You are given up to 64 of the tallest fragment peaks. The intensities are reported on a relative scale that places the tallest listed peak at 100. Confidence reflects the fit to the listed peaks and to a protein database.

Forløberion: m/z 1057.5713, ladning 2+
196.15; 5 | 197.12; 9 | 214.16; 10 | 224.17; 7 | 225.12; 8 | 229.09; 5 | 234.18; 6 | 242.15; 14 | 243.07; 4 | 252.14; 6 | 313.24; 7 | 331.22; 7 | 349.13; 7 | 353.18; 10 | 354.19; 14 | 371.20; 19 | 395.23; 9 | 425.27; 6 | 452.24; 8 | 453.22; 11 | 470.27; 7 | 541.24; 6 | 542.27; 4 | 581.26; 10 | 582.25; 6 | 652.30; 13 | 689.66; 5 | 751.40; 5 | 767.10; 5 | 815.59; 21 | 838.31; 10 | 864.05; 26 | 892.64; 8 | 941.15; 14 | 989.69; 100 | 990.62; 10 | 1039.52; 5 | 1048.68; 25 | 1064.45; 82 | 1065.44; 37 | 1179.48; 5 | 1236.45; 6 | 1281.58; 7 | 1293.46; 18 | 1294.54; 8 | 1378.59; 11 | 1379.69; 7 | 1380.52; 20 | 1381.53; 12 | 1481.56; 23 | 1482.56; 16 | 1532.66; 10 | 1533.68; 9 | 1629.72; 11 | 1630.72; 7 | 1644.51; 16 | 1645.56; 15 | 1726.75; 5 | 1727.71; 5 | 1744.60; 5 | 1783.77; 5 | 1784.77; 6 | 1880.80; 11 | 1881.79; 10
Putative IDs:
1. K[Label:13C(6)15N(2)]PPGPPPGPPPPQVVQMYGR[Label:13C(6)15N(4)] - 99%
Formula: C85[13C]12H150N20[15N]6O24S; Calculated mass: 2113.1262 Da; Share of listed intensity explained: 45%; Backbone bonds with an ion: 9 of 19; Protein match: WW domain-binding protein 11 (WBP11, Q9Y2W2); Organism: Homo sapiens
Fragment annotation: 242.15 -> y2 +GR[Label:13C(6)15N(4)]; 1281.58 -> y11; 1378.59 -> y12 +P; 689.66 -> y12 2+; 1532.66 -> y14 +PG; 1629.72 -> y15 +P; 815.59 -> y15 2+; 1726.75 -> y16 +P; 864.05 -> y16 2+; 1783.77 -> y17 +G; 892.64 -> y17 2+; 1880.80 -> y18 +P; 941.15 -> y18 2+; 989.69 -> y19 2+ +P; 234.18 -> b2 +K[Label:13C(6)15N(2)]P; 331.22 -> b3 +P; 582.25 -> b6 +GPP; 224.17 -> y2-H2O; 313.24 -> b3-H2O; 371.20 -> b4-NH3; 1048.68 -> prec-H2O 2+; 1379.69 -> y12 13C; 1533.68 -> y14 13C; 1630.72 -> y15 13C; 1727.71 -> y16 13C; 1784.77 -> y17 13C; 1881.79 -> y18 13C

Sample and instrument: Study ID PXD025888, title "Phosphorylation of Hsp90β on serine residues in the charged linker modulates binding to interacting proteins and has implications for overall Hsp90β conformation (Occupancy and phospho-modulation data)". The sample was sourced from Homo sapiens. Recorded on Orbitrap Fusion. Fragment m/z values are accurate only to about 0.5.